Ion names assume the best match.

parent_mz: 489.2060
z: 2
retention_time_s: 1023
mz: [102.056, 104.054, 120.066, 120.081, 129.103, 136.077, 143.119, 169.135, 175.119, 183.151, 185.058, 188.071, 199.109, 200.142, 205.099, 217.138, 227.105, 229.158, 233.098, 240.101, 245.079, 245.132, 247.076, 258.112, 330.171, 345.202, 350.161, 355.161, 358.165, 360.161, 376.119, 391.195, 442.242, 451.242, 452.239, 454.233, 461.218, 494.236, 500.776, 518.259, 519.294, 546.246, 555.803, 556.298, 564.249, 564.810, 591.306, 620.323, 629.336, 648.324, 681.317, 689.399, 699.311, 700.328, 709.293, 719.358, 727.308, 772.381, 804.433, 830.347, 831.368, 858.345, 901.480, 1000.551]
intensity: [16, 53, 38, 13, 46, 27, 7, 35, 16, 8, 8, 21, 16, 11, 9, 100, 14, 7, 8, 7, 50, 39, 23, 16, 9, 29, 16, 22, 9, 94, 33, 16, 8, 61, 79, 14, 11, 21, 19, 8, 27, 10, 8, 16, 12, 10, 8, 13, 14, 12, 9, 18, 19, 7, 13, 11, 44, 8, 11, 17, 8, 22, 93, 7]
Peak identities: y1 120.066, b2 245.079, b4 564.249, b5 727.308, b6 858.345, y2-H2O 233.098, y5-H2O 2+ 358.165, b5-H2O 709.293, a1 102.056, a5 699.311, immonium M 104.054, immonium Y 136.077
Best candidate: EDRYYMT
Confidence in the match: 90%
Runners-up: none
Elemental formula: C42H60N10O15S
Precursor error: +1.4 ppm
Neutral mass: 976.397 Da
Termini: one end was not made by the enzyme
Residues whose order the peaks leave open: E1-D2, R3-Y4

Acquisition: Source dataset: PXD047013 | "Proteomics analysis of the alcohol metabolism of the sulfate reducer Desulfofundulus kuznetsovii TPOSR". Taxonomy: Desulfofundulus sp. TPOSR. Sample conditions: strain: TPOSR (DSM 110707); genome: GCF_011393055.1; material: cells; treatment: methanol (20 mM) as electron donor; time: mid-exponential phase. Protease: trypsin. How were the spectra acquired? On Orbitrap Exploris 480, using HCD.